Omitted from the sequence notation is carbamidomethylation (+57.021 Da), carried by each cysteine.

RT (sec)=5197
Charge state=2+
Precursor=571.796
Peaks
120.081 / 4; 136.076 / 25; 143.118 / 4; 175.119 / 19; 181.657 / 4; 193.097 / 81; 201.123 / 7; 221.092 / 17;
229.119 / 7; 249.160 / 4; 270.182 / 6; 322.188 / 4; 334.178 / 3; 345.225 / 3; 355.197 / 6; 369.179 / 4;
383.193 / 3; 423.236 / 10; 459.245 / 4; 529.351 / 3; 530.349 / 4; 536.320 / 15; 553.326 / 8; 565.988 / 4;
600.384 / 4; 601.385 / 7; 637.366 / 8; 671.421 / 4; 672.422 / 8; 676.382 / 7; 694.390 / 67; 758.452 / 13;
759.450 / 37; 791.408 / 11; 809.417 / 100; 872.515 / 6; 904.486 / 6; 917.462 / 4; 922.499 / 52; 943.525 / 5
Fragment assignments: 175.119 y1, 322.188 y2, 423.236 y3, 536.320 y4, 637.366 y5, 694.390 y6, 809.417 y7, 922.499 y8, 221.092 b2, 334.178 b3, 676.382 y6-H2O, 791.408 y7-H2O, 904.486 y8-H2O, 193.097 a2, 201.123 int(LD-CO), 229.119 int(LD), 120.081 F immonium, 136.076 Y immonium
Peptide: GYLDGTLTFR
How sure: 99%
Bond coverage: 8 of 9
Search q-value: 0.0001
From protein: succinate dehydrogenase (sdhB, O53371)
Precursor neutral mass: 1141.577 Da

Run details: Organism(s): Mycobacterium tuberculosis H37Rv. The protein sample was treated with trypsin for digestion. For these measurements the instrument was Orbitrap Eclipse.